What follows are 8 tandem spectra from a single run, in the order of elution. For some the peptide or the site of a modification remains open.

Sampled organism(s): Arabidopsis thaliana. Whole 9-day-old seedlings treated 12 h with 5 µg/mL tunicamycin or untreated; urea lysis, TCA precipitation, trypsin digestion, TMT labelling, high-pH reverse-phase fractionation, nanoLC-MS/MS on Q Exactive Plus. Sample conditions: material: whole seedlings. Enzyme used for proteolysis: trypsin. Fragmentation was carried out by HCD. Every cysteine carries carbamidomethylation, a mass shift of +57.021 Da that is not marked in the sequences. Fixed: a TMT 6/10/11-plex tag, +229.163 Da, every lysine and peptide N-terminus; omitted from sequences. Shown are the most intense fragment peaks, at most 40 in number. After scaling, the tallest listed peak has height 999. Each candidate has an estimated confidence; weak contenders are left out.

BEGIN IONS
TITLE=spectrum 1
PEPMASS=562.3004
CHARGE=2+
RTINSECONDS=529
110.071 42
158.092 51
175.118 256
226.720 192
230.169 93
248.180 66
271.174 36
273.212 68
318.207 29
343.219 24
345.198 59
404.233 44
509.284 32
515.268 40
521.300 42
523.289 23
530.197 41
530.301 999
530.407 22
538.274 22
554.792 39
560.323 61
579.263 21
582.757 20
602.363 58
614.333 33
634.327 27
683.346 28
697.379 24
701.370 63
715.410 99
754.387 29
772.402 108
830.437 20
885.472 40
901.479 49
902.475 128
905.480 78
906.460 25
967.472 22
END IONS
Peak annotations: -
Suggested sequence: unknown

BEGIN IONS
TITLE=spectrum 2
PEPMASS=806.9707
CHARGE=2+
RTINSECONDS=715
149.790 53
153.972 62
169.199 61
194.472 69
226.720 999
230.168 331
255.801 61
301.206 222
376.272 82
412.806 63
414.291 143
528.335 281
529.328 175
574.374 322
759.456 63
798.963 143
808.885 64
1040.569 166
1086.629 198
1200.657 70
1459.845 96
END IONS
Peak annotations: -
Suggested sequence: none found

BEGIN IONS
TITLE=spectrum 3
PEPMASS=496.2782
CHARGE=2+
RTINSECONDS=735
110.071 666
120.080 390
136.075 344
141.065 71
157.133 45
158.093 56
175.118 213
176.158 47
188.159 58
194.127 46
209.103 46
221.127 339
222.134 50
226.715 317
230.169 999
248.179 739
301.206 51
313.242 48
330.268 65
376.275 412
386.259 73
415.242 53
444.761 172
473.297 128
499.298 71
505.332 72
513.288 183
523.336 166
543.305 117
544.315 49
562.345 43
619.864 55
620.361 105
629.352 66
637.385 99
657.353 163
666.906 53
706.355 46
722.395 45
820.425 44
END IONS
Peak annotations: -
Suggested sequence: no reliable match

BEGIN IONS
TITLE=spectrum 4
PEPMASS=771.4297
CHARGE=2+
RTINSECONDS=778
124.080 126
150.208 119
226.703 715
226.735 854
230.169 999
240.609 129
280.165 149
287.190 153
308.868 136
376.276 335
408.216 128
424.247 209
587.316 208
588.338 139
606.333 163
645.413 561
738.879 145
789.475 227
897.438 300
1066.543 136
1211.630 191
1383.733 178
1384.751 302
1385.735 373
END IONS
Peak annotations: 230.169 cleaved tag, 376.276 y1, 588.338 b4-18, 606.333 b4, 645.413 y4, 789.475 y6, 897.438 b7, 1211.630 y10
Suggested sequence: TSSTFGSPATK
Probability: 95%

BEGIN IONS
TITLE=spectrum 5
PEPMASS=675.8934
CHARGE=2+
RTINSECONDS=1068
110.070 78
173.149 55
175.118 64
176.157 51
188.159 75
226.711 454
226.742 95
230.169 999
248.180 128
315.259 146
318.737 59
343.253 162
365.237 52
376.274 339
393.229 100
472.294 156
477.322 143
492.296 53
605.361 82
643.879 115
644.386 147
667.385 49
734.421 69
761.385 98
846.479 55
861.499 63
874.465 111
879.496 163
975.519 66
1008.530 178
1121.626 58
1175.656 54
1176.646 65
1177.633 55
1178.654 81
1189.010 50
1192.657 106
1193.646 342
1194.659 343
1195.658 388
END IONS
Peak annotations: 230.169 cleaved tag, 315.259 a1, 343.253 b1, 376.274 y1, 472.294 b2, 477.322 y2, 667.385 prec-17^2, 761.385 b5, 846.479 a6, 874.465 b6, 879.496 y6, 975.519 b7, 1008.530 y7
Suggested sequence: LESDSLTK
Probability: 90%

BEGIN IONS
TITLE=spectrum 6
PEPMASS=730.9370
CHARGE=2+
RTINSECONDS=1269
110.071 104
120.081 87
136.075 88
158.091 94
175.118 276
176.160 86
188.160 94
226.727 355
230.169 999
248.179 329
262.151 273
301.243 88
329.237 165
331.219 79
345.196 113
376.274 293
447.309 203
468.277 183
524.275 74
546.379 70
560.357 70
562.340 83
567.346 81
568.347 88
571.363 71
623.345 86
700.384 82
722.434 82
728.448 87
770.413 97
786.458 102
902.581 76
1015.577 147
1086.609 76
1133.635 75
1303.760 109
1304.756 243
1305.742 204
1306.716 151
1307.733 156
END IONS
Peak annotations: 230.169 cleaved tag, 301.243 a1, 329.237 b1, 376.274 y1, 447.309 y2, 562.340 y3, 571.363 b3, 722.434 prec-17^2, 786.458 b5
Suggested sequence: VLESQIDAK
Probability: 95%

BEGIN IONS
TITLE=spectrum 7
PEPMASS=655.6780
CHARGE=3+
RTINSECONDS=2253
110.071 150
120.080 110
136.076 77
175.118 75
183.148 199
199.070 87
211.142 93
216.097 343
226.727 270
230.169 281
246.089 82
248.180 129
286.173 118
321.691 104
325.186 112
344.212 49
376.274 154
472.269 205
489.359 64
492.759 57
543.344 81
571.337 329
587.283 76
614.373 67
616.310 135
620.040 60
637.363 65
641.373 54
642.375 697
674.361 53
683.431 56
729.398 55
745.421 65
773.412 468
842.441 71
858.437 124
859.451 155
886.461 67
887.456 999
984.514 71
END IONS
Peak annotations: 136.076 immonium Y, 175.118 y1, 230.169 cleaved tag, 616.310 b4, 729.398 b5, 858.437 b6
Suggested sequence: EAEGLEIGNSVYWIR
Probability: 90%

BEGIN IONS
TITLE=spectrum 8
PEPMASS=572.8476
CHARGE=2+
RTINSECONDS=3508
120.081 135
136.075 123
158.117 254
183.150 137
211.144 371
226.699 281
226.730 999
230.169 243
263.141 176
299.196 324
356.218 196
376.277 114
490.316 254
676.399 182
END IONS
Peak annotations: -
Suggested sequence: unidentified